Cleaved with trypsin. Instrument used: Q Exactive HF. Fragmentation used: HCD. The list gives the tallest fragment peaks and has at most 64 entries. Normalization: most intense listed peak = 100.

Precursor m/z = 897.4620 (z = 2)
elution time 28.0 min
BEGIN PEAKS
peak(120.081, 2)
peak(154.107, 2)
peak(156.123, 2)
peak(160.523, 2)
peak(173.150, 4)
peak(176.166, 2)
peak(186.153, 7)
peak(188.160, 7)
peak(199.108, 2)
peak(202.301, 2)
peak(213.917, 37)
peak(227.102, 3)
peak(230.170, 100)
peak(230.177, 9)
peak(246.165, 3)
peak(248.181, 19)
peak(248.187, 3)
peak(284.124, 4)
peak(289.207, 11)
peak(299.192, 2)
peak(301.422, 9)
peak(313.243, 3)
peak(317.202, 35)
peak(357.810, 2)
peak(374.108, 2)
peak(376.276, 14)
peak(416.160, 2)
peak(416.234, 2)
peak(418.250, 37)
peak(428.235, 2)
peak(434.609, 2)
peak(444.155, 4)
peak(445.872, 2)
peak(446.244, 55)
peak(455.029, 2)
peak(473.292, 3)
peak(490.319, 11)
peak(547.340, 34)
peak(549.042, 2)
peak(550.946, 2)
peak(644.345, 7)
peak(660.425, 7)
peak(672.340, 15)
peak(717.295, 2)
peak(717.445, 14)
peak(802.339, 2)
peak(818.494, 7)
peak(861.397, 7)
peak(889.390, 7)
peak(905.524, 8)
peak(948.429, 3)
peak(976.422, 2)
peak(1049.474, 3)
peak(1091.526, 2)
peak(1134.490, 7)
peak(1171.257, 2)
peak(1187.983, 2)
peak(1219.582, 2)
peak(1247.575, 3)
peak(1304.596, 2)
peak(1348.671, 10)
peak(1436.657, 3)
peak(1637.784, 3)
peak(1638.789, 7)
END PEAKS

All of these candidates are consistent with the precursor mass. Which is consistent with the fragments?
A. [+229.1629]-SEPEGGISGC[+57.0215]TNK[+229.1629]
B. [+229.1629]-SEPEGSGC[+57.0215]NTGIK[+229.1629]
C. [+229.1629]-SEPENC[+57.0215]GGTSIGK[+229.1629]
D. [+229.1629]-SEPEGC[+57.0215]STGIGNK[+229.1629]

Option D.

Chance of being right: 99%
Labelled peaks: 376.276 [y1+], 490.319 [y2+], 547.340 [y3+], 660.425 [y4+], 717.445 [y5+], 818.494 [y6+], 905.524 [y7+], 1348.671 [y11+], 317.202 [b1+], 446.244 [b2+], 672.340 [b4+], 889.390 [b6+], 976.422 [b7+], 1134.490 [b9+], 1247.575 [b10+], 1304.596 [b11+], 473.292 [y2-NH3+], 428.235 [b2-H2O+], 289.207 [a1+], 418.250 [a2+], 644.345 [a4+], 861.397 [a6+], 948.429 [a7+], 1219.582 [a10+], 199.108 [internal EP-CO], 227.102 [internal EP], 284.124 [internal PEG], 444.155 [internal PEGC[+57.0215]], 230.170 [cleaved tag]